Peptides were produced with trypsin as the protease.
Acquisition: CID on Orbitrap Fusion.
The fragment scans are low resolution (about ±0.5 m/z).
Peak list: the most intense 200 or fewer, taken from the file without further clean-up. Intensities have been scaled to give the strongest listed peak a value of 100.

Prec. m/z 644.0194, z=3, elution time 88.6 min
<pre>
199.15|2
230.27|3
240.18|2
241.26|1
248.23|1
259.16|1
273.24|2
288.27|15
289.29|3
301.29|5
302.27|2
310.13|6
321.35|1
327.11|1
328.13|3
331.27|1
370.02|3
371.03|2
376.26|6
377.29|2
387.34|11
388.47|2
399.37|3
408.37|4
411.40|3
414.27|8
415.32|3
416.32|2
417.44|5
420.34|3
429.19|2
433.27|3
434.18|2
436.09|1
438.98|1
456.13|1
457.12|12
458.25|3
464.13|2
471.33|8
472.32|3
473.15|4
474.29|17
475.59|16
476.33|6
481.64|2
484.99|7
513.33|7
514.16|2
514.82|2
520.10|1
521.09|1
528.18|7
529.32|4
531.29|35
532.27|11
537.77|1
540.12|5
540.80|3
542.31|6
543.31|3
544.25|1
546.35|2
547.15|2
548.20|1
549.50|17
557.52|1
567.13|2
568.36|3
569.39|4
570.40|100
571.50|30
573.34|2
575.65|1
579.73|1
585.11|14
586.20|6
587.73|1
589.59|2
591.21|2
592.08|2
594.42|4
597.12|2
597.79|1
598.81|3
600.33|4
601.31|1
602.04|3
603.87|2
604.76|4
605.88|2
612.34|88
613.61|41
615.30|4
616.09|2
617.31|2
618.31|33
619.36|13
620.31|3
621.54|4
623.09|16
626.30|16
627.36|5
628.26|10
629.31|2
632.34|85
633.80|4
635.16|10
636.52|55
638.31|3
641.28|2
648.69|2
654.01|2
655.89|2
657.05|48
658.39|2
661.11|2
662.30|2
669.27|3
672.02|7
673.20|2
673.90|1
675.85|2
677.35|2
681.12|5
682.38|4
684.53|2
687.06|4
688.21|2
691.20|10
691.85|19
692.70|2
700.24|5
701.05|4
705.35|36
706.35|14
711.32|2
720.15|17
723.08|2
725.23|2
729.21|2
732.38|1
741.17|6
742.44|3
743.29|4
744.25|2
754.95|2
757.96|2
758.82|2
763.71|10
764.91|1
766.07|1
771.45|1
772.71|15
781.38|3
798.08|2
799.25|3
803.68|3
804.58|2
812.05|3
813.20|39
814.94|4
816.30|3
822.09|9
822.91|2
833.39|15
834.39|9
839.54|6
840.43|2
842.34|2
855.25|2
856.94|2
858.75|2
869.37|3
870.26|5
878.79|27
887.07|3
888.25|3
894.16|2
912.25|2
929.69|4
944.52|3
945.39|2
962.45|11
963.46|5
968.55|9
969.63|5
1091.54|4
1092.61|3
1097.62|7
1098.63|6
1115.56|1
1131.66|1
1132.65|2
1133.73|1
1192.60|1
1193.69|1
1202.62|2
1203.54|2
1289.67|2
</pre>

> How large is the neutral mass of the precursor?
Mass (neutral) 1929.036 Da, computed as (m/z − 1.00728) × 3.

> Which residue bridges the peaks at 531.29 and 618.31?
The peaks are 87.02 apart, matching serine (S) with residue mass 87.03.

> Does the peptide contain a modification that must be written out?
Yes, the peptide bears a TMT 6/10/11-plex tag on the N-terminus.

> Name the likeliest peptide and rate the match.
[TMT6plex]-ALGVAPTEEQSSGSVLR (confidence 0.99)

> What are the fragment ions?
288.27 -> y2, 387.34 -> y3, 388.47 -> y3 isotope, 414.27 -> b2, 415.32 -> b2 isotope, 471.33 -> b3, 472.32 -> b3 isotope, 474.29 -> y4, 531.29 -> y5, 532.27 -> y5 isotope, 549.50 -> b9^2, 570.40 -> b4, 571.50 -> b4 isotope, 600.33 -> y6-H2O, 601.31 -> y6-H2O isotope, 613.61 -> b10^2, 618.31 -> y6, 619.36 -> y6 isotope, 636.52 -> y12-H2O^2, 657.05 -> b11^2, 691.85 -> b12-H2O^2 or b12-NH3^2, 705.35 -> y7, 706.35 -> y7 isotope, 758.82 -> y15^2, 772.71 -> b14^2, 813.20 -> b15-H2O^2, 822.09 -> b15^2, 833.39 -> y8, 834.39 -> y8 isotope, 839.54 -> b7, 840.43 -> b7 isotope, 878.79 -> b16^2, 962.45 -> y9, 963.46 -> y9 isotope, 968.55 -> b8, 969.63 -> b8 isotope, 1091.54 -> y10, 1092.61 -> y10 isotope, 1097.62 -> b9, 1098.63 -> b9 isotope

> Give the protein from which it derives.
U4/U6 small nuclear ribonucleoprotein PRP31 (PAPYR_12034, A0ABQ8U9I8), residues 61 to 77; it is shared, with other genes numbering 1.

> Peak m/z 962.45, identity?
m/z 962.45 is y9: the last 9 residues (EQSSGSVLR), charge 1+.